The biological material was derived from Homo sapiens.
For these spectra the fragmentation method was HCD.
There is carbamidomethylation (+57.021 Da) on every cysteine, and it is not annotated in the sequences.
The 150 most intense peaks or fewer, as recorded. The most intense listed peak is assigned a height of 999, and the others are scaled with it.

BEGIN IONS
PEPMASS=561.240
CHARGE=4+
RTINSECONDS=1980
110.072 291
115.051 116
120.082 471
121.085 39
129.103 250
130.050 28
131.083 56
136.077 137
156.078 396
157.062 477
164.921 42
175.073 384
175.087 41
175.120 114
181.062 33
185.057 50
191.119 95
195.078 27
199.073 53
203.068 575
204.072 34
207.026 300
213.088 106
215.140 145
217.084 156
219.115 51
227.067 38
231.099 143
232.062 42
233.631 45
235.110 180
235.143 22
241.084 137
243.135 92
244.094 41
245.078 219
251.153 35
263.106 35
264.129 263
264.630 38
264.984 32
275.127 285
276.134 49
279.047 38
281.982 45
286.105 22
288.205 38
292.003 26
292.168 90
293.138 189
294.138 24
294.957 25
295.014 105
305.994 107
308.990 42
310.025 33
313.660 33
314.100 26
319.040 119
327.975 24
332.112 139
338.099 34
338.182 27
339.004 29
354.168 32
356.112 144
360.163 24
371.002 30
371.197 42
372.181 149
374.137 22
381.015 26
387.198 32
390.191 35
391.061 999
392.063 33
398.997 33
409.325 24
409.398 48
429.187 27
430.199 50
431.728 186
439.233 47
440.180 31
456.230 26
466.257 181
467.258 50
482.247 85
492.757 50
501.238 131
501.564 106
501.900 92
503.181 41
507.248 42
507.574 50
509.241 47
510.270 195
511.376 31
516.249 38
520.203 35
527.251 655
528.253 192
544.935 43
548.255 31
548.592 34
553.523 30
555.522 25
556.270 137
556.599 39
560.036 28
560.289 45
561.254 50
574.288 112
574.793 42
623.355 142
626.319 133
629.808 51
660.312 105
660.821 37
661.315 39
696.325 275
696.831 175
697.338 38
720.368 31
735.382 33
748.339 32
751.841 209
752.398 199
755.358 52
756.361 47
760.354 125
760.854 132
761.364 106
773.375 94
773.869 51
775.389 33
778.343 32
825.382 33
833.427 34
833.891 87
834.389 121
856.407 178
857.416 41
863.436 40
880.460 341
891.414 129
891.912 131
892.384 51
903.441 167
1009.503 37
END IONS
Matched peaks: immonium H at 110.072 | immonium F at 120.082 | immonium F isotope at 121.085 | immonium Y at 136.077 | y1 at 156.078 | a2 at 175.073 | b2-H2O at 185.057 | b2 at 203.068 | b2 isotope at 204.072 | y4^2 at 264.129 | y4^2 isotope at 264.630 | y2-H2O at 275.127 | y2 at 293.138 | y5^2 at 313.660 | b3-H2O at 314.100 | b3 at 332.112 | PHH internal at 372.181 | y3 at 430.199 | y8^2 at 492.757 | y4-H2O at 509.241 | y4 at 527.251 | y4 isotope at 528.253 | y9^2 at 574.288 | y9^2 isotope at 574.793 | y5 at 626.319 | y10-H2O^2 at 629.808 | y11^2 at 696.325 | y11^2 isotope at 696.831 | y11^2 2nd isotope at 697.338 | y12-NH3^2 at 751.841 | y6 at 755.358 | y6 isotope at 756.361 | y12^2 at 760.354 | y12^2 isotope at 760.854 | y13-NH3^2 at 825.382 | y13^2 at 833.891 | y13^2 isotope at 834.389 | y7 at 856.407 | y7 isotope at 857.416
Shortlist:
  SDEEDFQDEYKTEVPHHH: 0.90
Elemental formula: C96H132N26O37
Intensity explained: 41%
Backbone bonds with an ion: 14 of 17